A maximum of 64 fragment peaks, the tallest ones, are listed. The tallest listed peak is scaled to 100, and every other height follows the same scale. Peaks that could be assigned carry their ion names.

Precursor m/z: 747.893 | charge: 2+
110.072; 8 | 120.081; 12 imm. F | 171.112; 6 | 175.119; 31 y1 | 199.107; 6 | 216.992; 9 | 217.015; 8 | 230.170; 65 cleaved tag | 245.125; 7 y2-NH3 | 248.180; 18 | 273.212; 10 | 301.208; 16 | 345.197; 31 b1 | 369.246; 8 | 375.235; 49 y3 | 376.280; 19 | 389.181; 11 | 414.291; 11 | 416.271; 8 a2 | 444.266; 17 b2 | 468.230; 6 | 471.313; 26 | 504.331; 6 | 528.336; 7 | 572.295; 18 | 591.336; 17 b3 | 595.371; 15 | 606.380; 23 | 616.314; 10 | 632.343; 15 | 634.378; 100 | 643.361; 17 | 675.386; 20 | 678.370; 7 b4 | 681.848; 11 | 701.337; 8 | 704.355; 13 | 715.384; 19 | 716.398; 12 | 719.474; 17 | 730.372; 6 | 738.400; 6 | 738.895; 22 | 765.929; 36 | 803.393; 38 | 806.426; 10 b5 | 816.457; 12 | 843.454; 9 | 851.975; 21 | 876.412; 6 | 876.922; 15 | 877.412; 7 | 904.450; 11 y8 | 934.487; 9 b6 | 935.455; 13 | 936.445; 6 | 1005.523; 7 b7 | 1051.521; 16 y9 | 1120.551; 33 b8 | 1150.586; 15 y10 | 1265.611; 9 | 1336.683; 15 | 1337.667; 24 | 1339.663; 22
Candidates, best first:
1) (tmt)-DVFSQQADLSR (0.99)
Modified residues: a TMT 6/10/11-plex tag on the N-terminus
Monoisotopic mass: 1493.7677 Da
Bond coverage: 9 of 10
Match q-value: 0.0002
Protein match: Serine protease inhibitor A3M (Serpina3m, Q63556)
Taxon: Rattus norvegicus
Precursor neutral mass: 1493.771 Da

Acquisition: The sample was prepared from Rattus norvegicus. Sample conditions: material: adenohypophysis; multiplexed conditions: negative control and GnRH (gonadorelin) treated. The protein sample was treated with trypsin for digestion. Acquired on Q Exactive HF with HCD.